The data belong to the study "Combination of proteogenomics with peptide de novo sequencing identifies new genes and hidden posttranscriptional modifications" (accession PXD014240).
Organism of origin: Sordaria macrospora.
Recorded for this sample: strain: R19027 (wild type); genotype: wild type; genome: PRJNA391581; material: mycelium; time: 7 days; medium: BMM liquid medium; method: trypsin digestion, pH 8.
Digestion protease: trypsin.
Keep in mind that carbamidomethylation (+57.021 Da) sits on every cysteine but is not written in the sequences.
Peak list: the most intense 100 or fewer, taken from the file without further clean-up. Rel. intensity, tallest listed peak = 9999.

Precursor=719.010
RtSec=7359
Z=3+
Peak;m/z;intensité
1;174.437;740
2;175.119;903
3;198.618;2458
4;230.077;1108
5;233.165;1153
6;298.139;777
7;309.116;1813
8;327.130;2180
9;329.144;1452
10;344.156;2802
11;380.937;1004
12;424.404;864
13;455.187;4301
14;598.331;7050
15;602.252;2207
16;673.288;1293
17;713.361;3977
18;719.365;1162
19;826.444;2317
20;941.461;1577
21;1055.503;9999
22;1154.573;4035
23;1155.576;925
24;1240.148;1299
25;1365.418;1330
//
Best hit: [Gln->pyro-Glu]-QSQQFANDVVNDLDYFLR
Match probability: 99%
Mods: cyclisation to pyroglutamate on the N-terminus
Calculated monoisotopic mass: 2154.0018 Da
Share of listed intensity explained: 82%
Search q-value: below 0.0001
Taxon: Sordaria macrospora
Residues whose order the peaks leave open: Q1-Q3, N7-V9, Y15-L17
Matched peaks: 175.119 = y1, 598.331 = y4, 713.361 = y5, 826.444 = y6, 941.461 = y7, 1055.503 = y8, 1154.573 = y9, 327.130 = b3, 455.187 = b4, 602.252 = b5, 673.288 = b6, 309.116 = b3-H2O, 230.077 = internal ND, 329.144 = internal NDV, 344.156 = internal SQQ, 1155.576 = y9 M+1